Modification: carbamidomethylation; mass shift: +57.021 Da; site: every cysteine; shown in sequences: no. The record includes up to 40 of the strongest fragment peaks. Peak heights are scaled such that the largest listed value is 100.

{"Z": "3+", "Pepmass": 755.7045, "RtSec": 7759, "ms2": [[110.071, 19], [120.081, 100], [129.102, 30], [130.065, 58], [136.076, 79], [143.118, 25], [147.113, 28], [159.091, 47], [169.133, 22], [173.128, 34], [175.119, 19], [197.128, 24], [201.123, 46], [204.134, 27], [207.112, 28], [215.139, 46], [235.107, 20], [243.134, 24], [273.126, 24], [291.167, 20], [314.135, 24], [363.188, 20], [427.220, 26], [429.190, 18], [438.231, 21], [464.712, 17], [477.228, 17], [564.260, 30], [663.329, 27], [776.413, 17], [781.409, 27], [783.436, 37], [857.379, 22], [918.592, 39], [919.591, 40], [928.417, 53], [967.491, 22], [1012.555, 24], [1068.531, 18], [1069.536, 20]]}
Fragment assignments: {"147.113": "y(1)", "204.134": "y(2)", "291.167": "y(3)", "438.231": "y(4)", "781.409": "y(7)", "967.491": "y(8)", "1068.531": "y(9)", "197.128": "b(2)", "857.379": "b(9)", "928.417": "b(10)", "129.102": "y(1)-H2O", "663.329": "y(6)-NH3", "169.133": "a(2)", "120.081": "immonium F", "159.091": "immonium W", "1069.536": "y(9) iso1"}
Suggested sequence: VPMGSGQEAAVAVTWTEIFSGK
Match confidence: 90%
Modified residues: none | Chemical formula: C101H157N25O32S | Intensity explained: 41% | Backbone bonds with an ion: 10 of 21 | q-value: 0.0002 | Protein: Tyrosine-protein phosphatase non-receptor type 23 (Ptpn23, Q6PB44) | Position in protein: 82-103 | Neutral mass: 2264.092 Da

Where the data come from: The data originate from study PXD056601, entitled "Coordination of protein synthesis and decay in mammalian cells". Taxon: Mus musculus. The protease here was trypsin. How were the spectra acquired? On Orbitrap Exploris 480, using HCD.